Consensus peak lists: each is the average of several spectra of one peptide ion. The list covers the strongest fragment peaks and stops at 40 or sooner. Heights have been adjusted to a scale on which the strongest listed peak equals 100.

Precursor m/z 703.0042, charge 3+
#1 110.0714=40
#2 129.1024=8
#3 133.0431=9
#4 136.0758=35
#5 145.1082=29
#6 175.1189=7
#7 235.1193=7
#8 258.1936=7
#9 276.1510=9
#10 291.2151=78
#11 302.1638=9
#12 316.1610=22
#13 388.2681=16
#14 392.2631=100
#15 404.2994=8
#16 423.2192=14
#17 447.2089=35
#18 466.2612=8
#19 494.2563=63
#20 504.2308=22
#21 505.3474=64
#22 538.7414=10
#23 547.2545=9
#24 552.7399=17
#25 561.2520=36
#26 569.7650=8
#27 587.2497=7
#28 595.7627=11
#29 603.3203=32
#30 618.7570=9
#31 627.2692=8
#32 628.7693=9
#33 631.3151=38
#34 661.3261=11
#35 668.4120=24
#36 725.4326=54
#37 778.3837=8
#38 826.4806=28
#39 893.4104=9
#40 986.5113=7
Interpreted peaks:
m/z 392.2631: y_2
m/z 291.2151: y_1
m/z 505.3474: y_3
m/z 494.2563: b_3
m/z 725.4326: y_5
m/z 110.0714: H immonium
m/z 631.3151: b_4
m/z 561.2520: b_8^2
m/z 136.0758: Y immonium
m/z 447.2089: b_6^2
m/z 603.3203: a_4
m/z 145.1082: cleaved tag
m/z 826.4806: y_6
m/z 668.4120: y_4
m/z 504.2308: b_7^2
m/z 316.1610: b_4^2
m/z 552.7399: b_8-17^2
m/z 423.2192: b_2
m/z 893.4104: b_6
m/z 133.0431: C(cam) immonium
m/z 276.1510: b_1
m/z 466.2612: a_3
m/z 778.3837: b_5
m/z 986.5113: y_7
Top candidate: [+144.1021]-MFAHFDNNC[+57.0215]TGYLTK[+144.1021]
Match confidence: 99%
Modifications: an iTRAQ 4-plex tag on the N-terminus, carbamidomethylation on C9 and an iTRAQ 4-plex tag on K15
Elemental formula: C88[13C]6H139N23[15N]2O26S2
Monoisotopic mass: 2105.9907 Da
Intensity explained: 84%
Order taken from the database: none

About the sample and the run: Sample from Plasmodium falciparum. The technique used to fragment the peptides was HCD.